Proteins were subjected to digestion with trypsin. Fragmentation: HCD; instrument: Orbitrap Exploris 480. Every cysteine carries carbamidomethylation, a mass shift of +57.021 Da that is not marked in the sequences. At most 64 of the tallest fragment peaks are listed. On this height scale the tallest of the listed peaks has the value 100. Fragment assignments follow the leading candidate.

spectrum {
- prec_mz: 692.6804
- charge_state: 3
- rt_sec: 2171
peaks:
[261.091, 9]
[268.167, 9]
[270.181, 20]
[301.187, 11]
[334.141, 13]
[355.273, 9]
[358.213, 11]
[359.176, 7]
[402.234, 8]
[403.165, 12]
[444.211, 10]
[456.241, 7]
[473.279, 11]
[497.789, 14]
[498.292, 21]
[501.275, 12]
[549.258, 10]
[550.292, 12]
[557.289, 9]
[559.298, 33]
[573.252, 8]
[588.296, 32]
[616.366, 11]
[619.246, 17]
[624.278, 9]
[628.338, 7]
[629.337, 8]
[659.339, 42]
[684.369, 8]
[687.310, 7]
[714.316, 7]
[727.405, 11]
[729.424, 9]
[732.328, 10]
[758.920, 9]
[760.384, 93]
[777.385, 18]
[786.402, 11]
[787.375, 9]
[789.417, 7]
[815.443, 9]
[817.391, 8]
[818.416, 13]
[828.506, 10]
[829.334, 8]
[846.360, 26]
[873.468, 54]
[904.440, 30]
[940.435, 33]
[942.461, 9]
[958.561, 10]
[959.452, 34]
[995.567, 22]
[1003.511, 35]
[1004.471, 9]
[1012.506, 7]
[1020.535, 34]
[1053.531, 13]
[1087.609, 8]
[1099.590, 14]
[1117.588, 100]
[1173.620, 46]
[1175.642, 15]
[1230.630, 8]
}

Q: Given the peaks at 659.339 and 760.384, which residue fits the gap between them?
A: Observed difference: 101.045. Matching residue: threonine (T). Residue mass: 101.048.

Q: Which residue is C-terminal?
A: Lysine (K)

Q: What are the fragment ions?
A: y3 (301.187), y4 (402.234), y5 (473.279), y6 (588.296), y7 (659.339), y8 (760.384), y9 (873.468), y10 (1020.535), y11 (1117.588), y11^2 (559.298), b4 (403.165), b6 (619.246), b7 (732.328), b8 (846.360), b9 (959.452), y5-NH3 (456.241), y10-NH3 (1003.511), y11-H2O (1099.590), y11-H2O^2 (550.292), b7-H2O (714.316), b8-NH3 (829.334), int ME (261.091), int LPF (358.213), int TDIN (444.211)

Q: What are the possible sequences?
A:
1) AAMETDINLPFLTADATGPK: 0.99

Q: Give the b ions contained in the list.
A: b4, b6, b7, b8 and b9.

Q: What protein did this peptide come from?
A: Chaperone protein DnaK (dnaK, Q1D7I0), residues 268 to 287.

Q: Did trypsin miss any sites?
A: There are none.